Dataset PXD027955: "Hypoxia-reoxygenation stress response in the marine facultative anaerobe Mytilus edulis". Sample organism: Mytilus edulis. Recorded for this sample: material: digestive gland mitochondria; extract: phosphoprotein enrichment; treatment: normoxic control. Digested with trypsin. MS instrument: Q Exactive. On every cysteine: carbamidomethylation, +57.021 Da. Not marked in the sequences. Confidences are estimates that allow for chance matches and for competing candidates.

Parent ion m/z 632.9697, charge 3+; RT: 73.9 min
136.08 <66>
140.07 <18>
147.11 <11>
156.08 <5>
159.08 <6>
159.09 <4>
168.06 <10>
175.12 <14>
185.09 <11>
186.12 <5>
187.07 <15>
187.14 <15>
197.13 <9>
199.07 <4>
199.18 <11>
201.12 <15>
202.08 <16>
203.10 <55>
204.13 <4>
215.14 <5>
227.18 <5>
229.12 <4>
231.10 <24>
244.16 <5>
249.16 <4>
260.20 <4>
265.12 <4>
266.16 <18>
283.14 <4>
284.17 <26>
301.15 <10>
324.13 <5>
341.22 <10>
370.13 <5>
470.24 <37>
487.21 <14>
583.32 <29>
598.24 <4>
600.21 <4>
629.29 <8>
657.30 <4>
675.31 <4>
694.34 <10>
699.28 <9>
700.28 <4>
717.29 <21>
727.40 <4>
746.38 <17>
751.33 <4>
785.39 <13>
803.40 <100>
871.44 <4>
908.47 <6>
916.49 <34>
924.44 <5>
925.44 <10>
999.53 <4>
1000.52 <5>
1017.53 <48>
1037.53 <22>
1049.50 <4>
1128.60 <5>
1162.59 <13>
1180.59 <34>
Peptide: TEGESNVYTIGYIGEHK
Conf.: very high, 99%
Chemical formula: C83H125N21O30 | Monoisotopic mass: 1895.8901 Da | Share of listed intensity explained: 73% | Bonds covered: 10 of 16 | Observed mass: 1895.887 Da | Order not fixed by the main ion series: T1-E2, G3-V7, G14-E15
Identified fragments:
y1	147.11
y2	284.17
y4	470.24
y5	583.32
y6	746.38
y7	803.40
y8	916.49
y9	1017.53
y10	1180.59
b2	231.10
b7	717.29
y2-H2O	266.16
y7-H2O	785.39
y9-H2O	999.53
y9-NH3	1000.52
y10-H2O	1162.59
b6-H2O	600.21
b7-H2O	699.28
b7-NH3	700.28
a2	203.10
int EG-CO	159.08
int EG	187.07
int TI-CO	187.14
int TI-H2O	197.13
int SN	202.08
int TI	215.14
int YT	265.12
int SNV-H2O	283.14
int SNV	301.15
int GEH	324.13
immonium Y	136.08